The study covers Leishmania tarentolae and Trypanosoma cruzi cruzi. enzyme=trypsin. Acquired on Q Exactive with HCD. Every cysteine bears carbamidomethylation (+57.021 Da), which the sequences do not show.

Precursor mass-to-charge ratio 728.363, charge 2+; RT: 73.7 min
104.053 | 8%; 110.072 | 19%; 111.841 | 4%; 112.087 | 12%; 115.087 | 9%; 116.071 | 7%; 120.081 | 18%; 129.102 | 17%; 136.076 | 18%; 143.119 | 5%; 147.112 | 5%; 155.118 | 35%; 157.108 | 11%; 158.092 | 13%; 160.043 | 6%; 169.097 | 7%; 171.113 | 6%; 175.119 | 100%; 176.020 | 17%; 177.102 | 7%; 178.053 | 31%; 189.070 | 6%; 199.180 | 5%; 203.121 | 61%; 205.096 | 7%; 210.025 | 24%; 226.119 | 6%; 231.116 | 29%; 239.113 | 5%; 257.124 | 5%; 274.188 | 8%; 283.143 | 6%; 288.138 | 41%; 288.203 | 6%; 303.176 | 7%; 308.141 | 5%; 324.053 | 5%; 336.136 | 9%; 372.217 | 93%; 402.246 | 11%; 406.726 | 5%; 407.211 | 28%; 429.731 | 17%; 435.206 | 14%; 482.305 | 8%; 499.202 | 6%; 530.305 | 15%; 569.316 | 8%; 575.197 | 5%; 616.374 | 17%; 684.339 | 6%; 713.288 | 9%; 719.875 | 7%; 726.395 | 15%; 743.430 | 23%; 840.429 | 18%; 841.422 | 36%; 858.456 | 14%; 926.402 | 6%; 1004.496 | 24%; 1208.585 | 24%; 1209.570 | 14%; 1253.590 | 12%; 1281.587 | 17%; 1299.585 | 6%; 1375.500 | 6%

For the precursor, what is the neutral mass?
Mass (neutral) 1454.711 Da, computed as (m/z − 1.00728) × 2.

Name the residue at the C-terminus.
Arginine (R)

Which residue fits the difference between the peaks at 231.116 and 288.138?
The gap amounts to 57.022; the matching residue is glycine (G) at residue mass 57.021.

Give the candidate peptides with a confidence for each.
VMGFYN[+0.9840]GRQGAVR
P(correct): 99%

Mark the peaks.
imm(M) (104.053), imm(R-NH3) (112.087), imm(F) (120.081), imm(Y) (136.076), internal-AV-CO (143.119), y1-H2O (157.108), y1-NH3 (158.092), internal-AV (171.113), y1 (175.119), internal-GF-CO (177.102), internal-MG (189.070), a2 (203.121), internal-GF (205.096), b2 (231.116), internal-QGA (257.124), y2 (274.188), b3 (288.138), internal-MGF (336.136), y7 2+ (372.217), y4 (402.246), a4 (407.211), y8 2+ (429.731), b4 (435.206), internal-MGFY (499.202), y5 (530.305), y7-NH3 (726.395), y7 (743.430), y8-NH3 (841.422), y8 (858.456), y9-NH3 (1004.496), y11-NH3 (1208.585)

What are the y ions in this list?
y1, y2, y4, y5, y7 and y8.

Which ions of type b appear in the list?
b2, b3 and b4.

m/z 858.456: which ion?
m/z 858.456 is identified as y8, representing the last 8 residues (NGRQGAVR), charge 1+.